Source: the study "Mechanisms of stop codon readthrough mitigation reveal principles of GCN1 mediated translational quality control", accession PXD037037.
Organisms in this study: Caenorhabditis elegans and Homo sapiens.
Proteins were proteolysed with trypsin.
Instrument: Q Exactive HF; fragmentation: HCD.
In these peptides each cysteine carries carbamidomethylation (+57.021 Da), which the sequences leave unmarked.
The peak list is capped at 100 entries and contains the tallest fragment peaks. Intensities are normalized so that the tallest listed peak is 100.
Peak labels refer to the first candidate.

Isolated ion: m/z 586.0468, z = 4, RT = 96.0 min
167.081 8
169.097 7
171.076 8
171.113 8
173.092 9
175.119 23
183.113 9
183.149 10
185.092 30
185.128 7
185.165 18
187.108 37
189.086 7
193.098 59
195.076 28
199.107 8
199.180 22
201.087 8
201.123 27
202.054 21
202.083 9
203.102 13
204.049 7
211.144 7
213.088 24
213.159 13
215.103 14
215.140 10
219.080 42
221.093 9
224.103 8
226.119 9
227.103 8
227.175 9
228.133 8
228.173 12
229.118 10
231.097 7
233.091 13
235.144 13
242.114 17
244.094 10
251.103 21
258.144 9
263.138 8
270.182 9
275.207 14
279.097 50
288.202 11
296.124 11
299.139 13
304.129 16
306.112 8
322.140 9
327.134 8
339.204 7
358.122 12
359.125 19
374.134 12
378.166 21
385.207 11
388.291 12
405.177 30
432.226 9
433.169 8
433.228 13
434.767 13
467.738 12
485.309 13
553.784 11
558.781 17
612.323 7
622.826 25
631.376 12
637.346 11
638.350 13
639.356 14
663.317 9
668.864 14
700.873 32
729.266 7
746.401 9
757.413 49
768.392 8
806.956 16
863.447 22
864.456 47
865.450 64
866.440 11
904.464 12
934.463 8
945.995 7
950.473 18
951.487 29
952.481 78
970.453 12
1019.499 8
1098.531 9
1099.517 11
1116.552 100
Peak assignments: 275.21 y(2) +KK; 388.29 y(3) +L; 631.38 y(5) +NE; 746.40 y(6) +D; 904.46 y(8) +AS; 1019.50 y(9) +D; 1116.55 y(10) +P; 558.78 y(10)++; 622.83 y(11)++ +K; 700.87 y(13)++ +GV; 757.41 y(14)++ +L; 806.96 y(15)++ +V; 864.46 y(16)++ +D; 946.00 y(17)++ +Y; 553.78 y(20)++++ +TGY; 231.10 b(2) +ET; 729.27 b(6); 1098.53 y(10)-H2O; 1099.52 y(10)-NH3; 213.09 b(2)-H2O; 433.17 b(4)-H2O; 203.10 a(2); 270.18 VLG internal; 304.13 TGY-H2O internal; 322.14 TGY internal; 378.17 YDV internal; 385.21 DVLG internal
Peptide: ETGYYDVLGVKPDASDNELKK, confident
Molecular formula: C103H161N25O37
Calculated monoisotopic mass: 2340.1485 Da
Explained intensity: 30%
Bonds covered: 15 of 20
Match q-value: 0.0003
From protein: DNaJ domain (Prokaryotic heat shock protein) (dnj-12, O45502)
Species: Caenorhabditis elegans
Neutral mass: 2340.158 Da
Order taken from the database: G3-Y4, G9-V10, A14-S15, N17-E18